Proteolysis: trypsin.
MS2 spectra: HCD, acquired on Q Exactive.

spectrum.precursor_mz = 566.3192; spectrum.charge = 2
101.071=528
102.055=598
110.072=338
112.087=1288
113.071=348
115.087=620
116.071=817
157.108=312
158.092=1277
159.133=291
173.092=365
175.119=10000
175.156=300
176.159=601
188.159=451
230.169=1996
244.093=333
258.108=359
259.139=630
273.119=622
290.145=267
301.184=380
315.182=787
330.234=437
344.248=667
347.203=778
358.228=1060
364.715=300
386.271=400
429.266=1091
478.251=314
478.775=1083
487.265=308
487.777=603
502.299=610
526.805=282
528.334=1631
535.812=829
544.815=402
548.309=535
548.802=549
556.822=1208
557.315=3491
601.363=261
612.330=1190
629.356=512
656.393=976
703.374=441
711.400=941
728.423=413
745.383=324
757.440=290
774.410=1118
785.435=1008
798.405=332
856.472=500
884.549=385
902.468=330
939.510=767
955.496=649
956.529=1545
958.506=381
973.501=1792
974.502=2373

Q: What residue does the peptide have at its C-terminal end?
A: It is arginine (R).

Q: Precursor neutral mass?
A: 1130.624 Da, which is the difference m/z − 1.00728 multiplied by 2.

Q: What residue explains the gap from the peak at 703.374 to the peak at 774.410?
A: Between the peaks lies a gap of 71.036, matching alanine (A), for which the residue mass is 71.037.

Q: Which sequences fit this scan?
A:
1. (tmt)-QAVQEATR, 0.99

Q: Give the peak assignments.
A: imm(Q) = 101.071 | imm(E) = 102.055 | imm(R-NH3) = 112.087 | y1-H2O = 157.108 | y1-NH3 = 158.092 | AT internal = 173.092 | y1 = 175.119 | cleaved tag = 230.169 | QE internal = 258.108 | y2-NH3 = 259.139 | a1 = 330.234 | y3 = 347.203 | b1 = 358.228 | b2 = 429.266 | b3 = 528.334 | prec-H2O^2 = 557.315 | b4 = 656.393 | y6 = 703.374 | a5 = 757.440 | y7 = 774.410 | b5 = 785.435 | b6 = 856.472 | b7-H2O = 939.510

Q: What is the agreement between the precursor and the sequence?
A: m/z (calc) = 566.3196; error = -0.7 ppm.

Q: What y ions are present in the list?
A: y1, y3, y6 and y7.

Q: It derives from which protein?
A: Plectin (PLEC, Q15149), residues 2454 to 2461.

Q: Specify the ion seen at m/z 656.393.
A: The annotation at m/z 656.393 is b4, which stands for the first 4 residues (QAVQ), charge 1+.